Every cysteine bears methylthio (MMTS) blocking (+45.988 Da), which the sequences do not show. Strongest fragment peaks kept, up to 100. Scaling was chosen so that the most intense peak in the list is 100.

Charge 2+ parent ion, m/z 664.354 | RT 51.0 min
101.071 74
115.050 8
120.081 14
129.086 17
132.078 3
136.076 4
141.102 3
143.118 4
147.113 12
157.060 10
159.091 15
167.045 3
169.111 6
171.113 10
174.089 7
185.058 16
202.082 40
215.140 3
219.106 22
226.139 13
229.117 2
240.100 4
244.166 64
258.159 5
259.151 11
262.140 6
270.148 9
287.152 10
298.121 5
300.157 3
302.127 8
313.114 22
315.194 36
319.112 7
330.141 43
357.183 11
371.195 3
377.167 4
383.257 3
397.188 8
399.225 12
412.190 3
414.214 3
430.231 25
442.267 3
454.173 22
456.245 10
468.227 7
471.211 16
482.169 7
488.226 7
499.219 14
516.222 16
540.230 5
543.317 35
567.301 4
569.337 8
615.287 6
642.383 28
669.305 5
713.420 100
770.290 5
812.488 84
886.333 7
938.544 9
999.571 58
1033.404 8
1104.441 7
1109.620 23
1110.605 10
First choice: SNQWVAVIDAPK
Chance of being right: 0.50
Also possible: SNQWVAVLDAPK - 0.50
Fragment ions for the leading candidate: imm(Q) 101.07; internal VA-CO 143.12; y1 147.11; imm(W) 159.09; internal VA 171.11; a2 174.09; b2-NH3 185.06; b2 202.08; internal ID 229.12; y2 244.17; internal IDA 300.16; b3-NH3 313.11; b3 330.14; internal AVID 399.23; internal QWV 414.21; y4 430.23; a4 488.23; b4 516.22; y5 543.32; b5 615.29; y6 642.38; b6-NH3 669.31; y7 713.42; y8 812.49

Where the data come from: The sample was obtained from Acipenser baerii. Comparative proteomic study of eggs and ovarian fluid collected from the same five hormonally stimulated Siberian sturgeon females in the spawning season. The aim was to characterise the protein composition of both materials and identify differentially abundant proteins and their functions. Digest: trypsin. The instrument used was Orbitrap Exploris 480.